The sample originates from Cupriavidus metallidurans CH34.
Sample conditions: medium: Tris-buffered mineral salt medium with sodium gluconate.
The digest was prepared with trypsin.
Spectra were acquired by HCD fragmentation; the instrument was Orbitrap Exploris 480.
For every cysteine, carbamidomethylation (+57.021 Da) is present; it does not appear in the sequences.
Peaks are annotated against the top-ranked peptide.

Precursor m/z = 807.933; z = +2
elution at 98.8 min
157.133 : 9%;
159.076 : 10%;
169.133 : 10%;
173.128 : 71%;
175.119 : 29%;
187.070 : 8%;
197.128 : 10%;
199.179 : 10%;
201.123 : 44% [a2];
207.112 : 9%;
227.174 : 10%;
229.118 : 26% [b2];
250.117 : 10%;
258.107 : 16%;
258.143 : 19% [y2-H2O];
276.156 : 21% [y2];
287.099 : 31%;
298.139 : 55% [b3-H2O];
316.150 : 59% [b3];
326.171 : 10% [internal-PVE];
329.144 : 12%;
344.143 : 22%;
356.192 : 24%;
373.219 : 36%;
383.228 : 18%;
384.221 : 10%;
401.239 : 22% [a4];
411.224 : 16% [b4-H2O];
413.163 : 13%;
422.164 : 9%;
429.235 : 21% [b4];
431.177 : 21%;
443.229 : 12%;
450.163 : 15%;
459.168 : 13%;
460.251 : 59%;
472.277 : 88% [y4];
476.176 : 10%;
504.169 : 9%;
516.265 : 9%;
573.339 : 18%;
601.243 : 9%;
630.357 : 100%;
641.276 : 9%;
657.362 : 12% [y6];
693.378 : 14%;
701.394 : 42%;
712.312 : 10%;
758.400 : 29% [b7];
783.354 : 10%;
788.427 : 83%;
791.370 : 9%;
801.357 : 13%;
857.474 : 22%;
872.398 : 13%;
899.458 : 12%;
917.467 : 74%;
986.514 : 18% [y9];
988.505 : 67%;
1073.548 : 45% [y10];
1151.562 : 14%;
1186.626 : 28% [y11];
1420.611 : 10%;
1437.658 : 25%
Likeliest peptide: LN(deam)SILSEVTGQPVEK
Confidence: secure
PTMs: deamidation on N2
Formula: C70H119N17O26
Share of listed intensity explained: 32%
Cleavages seen: 9 of 14
Protein: ATP-dependent Clp protease proteolytic subunit (clpP, Q1LM62)
Taxon: Cupriavidus metallidurans
Observed mass: 1613.851 Da